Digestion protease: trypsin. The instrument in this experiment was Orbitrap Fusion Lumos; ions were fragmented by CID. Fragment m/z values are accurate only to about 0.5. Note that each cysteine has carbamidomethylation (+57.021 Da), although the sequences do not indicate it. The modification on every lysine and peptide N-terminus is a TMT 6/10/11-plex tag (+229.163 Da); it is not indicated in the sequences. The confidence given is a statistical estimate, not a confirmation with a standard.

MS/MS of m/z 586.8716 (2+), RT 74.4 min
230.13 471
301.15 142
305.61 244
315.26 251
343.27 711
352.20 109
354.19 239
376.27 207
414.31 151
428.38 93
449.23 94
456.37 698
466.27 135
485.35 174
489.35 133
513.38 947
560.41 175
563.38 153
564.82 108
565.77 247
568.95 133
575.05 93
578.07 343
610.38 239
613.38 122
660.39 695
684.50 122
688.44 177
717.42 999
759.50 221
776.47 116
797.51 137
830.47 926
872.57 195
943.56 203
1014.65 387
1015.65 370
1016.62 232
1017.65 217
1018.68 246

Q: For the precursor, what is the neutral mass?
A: That works out to 1171.729 Da: (m/z − 1.00728) × 2.

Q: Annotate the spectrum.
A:
a1: 315.26
b1: 343.27
y3-NH3: 352.20
a2: 428.38
y4-NH3: 449.23
b2: 456.37
y4: 466.27
a3: 485.35
b3: 513.38
y5: 563.38
precursor-H2O++: 578.07
b4: 610.38
y6: 660.39
y7: 717.42
y8: 830.47

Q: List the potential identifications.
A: LLGPPPPPR - 99%

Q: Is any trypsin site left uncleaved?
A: No missed cleavages.

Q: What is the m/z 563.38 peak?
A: m/z 563.38 is due to y5, that is, the last 5 residues (PPPPR), charge 1+.

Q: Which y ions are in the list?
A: y4, y5, y6, y7 and y8.

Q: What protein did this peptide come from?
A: Serine/threonine-protein phosphatase 1 regulatory subunit 10 (PPP1R10, Q96QC0), residues 666 to 674.